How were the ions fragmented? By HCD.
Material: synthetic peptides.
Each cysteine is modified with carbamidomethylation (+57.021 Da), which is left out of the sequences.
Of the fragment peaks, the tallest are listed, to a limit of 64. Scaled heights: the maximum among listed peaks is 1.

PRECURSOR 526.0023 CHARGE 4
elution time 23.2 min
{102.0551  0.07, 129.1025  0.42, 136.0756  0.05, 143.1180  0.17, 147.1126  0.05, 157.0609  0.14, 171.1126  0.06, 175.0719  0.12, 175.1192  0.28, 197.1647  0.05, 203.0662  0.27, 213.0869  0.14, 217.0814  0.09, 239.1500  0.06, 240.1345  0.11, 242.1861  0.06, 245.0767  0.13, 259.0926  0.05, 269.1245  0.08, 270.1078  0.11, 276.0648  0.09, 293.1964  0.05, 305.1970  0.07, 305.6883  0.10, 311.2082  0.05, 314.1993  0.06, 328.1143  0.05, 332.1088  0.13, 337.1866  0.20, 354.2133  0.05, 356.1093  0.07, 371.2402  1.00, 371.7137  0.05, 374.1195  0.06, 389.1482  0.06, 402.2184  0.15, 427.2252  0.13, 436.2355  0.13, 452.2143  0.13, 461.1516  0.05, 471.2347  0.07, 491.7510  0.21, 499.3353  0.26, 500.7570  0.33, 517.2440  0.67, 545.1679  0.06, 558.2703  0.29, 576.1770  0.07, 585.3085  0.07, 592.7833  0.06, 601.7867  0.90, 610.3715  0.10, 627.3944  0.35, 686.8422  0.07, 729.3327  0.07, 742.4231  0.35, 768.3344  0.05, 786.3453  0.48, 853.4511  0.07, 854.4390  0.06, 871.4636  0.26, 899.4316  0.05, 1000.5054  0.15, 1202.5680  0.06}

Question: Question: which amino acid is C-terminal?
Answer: R, that is, arginine.

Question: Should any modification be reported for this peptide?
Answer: No.

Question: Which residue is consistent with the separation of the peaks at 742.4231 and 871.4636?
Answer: Gap: 129.0405 | Match: glutamate (E) | Residue mass: 129.0426

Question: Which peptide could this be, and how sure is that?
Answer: KLCDPDGLSDEEDQKPVR
Confidence: firm
Other contenders: nothing close

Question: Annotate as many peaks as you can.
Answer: 175.1192 is y1 | 371.2402 is y3 | 499.3353 is y4 | 627.3944 is y5 | 314.1993 is y5²⁺ | 742.4231 is y6 | 371.7137 is y6²⁺ | 871.4636 is y7 | 436.2355 is y7²⁺ | 1000.5054 is y8 | 500.7570 is y8²⁺ | 558.2703 is y9²⁺ | 1202.5680 is y10 | 601.7867 is y10²⁺ | 686.8422 is y12²⁺ | 242.1861 is b2 | 402.2184 is b3 | 517.2440 is b4 | 786.3453 is b7 | 899.4316 is b8 | 354.2133 is y3-NH3 | 610.3715 is y5-NH3 | 305.6883 is y5-NH3²⁺ | 853.4511 is y7-H2O | 854.4390 is y7-NH3 | 491.7510 is y8-H2O²⁺ | 592.7833 is y10-H2O²⁺ | 768.3344 is b7-H2O | 143.1180 is int. GL-CO | 171.1126 is int. GL | 175.0719 is int. SD-CO | 203.0662 is int. SD | 213.0869 is int. DP | 217.0814 is int. DE-CO | 245.0767 is int. DE | 259.0926 is int. EE | 270.1078 is int. PDG | 276.0648 is int. CD | 328.1143 is int. DPD | 332.1088 is int. SDE | 356.1093 is int. DEE-H2O | 374.1195 is int. DEE | 389.1482 is int. LCD | 461.1516 is int. SDEE | 102.0551 is imm(E)

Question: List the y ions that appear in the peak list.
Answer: y1, y3, y4, y5, y6, y7, y8, y9, y10 and y12.